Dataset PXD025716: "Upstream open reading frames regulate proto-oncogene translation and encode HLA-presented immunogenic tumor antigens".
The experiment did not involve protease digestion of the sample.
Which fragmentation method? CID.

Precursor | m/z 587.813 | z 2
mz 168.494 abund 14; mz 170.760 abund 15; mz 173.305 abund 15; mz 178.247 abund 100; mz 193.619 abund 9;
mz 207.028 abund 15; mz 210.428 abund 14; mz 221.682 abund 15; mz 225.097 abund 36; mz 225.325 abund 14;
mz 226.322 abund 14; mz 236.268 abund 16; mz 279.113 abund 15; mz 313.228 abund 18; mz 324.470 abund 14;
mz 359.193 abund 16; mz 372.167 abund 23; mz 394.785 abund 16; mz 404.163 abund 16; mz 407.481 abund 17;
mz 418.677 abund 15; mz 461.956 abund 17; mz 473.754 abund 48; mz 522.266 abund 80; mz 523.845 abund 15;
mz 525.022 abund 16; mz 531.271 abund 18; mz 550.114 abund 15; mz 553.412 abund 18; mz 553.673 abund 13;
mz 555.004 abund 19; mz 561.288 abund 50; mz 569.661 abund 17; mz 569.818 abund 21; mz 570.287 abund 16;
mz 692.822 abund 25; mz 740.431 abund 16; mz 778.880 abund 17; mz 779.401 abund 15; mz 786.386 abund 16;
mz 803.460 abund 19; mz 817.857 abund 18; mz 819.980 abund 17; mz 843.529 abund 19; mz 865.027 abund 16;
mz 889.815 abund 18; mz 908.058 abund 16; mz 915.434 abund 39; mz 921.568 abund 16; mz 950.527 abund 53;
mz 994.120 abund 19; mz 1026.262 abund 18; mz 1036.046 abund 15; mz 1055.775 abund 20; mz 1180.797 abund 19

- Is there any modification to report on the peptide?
  None.

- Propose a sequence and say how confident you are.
  #1 SHFKQSAEKL	confident

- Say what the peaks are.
  225.097 b(2); 372.167 b(3); 522.266 b(9)++; 786.386 b(7); 803.460 y(7); 915.434 b(8); 950.527 y(8)

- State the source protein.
  Nucleolar RNA helicase 2 (DDX21, Q9NR30), residues 592 to 601.